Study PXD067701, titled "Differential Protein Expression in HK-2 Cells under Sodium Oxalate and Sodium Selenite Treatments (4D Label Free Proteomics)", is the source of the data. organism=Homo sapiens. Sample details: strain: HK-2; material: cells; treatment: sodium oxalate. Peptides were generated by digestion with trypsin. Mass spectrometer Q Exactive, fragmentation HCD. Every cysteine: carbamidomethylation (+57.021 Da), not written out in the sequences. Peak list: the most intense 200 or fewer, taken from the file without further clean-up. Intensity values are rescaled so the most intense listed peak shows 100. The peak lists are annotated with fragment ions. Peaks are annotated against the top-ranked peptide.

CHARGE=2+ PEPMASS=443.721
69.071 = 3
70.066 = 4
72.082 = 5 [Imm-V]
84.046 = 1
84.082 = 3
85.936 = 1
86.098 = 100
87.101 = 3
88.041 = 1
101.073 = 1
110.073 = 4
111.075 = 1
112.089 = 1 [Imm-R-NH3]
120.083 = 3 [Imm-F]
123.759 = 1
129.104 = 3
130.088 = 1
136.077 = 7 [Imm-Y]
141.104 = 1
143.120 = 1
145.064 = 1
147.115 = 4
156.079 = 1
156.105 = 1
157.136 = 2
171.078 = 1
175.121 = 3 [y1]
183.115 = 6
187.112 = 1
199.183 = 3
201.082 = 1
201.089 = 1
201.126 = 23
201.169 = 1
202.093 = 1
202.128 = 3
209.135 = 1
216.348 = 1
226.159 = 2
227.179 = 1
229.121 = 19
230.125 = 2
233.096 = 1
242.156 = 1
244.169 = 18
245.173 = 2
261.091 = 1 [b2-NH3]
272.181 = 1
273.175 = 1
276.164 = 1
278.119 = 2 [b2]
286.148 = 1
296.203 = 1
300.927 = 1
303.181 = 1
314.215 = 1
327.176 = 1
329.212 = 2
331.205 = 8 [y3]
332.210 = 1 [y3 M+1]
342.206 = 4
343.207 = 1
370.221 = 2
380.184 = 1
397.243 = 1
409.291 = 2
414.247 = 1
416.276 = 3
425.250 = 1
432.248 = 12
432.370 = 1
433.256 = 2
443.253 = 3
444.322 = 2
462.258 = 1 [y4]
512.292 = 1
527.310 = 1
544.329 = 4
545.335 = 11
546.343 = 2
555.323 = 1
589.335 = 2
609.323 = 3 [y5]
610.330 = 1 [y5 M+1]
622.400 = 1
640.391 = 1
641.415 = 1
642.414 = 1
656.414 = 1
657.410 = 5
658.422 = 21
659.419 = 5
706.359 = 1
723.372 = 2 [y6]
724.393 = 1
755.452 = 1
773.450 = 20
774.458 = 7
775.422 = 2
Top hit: YNFMGVR - leaning
Observed mass: 885.427 Da